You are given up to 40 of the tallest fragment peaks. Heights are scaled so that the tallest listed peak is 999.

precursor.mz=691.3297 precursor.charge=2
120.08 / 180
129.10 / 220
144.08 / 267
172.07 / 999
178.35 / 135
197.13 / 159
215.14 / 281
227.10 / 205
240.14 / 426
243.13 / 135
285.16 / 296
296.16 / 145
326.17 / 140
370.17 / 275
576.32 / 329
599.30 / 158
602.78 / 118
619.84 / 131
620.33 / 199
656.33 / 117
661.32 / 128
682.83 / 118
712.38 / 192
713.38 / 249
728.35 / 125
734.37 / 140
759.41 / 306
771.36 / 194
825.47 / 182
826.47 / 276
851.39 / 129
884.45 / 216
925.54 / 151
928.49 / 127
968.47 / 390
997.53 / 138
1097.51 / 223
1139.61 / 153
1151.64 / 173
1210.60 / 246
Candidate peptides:
#1 (+43.01)-QLESFNHLHDV (very likely)
Chemical formula: C60H88N18O20
Monoisotopic mass: 1380.6422 Da
Bond coverage: 6 of 10
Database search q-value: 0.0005
Precursor neutral mass: 1380.645 Da
Order taken from the database: S4-F5, H7-L8, H9-V11
Fragment annotation: 120.08 imm. F | 144.08 a1 | 172.07 b1 | 285.16 b2 | 370.17 y3 | 620.33 y5 | 682.83 precursor-NH3²⁺ | 734.37 y6 | 968.47 y8 | 1097.51 y9 | 1210.60 y10

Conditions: The sample comes from Arabidopsis thaliana. Experimental condition: material: whole seedlings; time: 11 days old. The peptides come from proteins digested with trypsin. Recorded with HCD fragmentation (instrument: Orbitrap Fusion Lumos).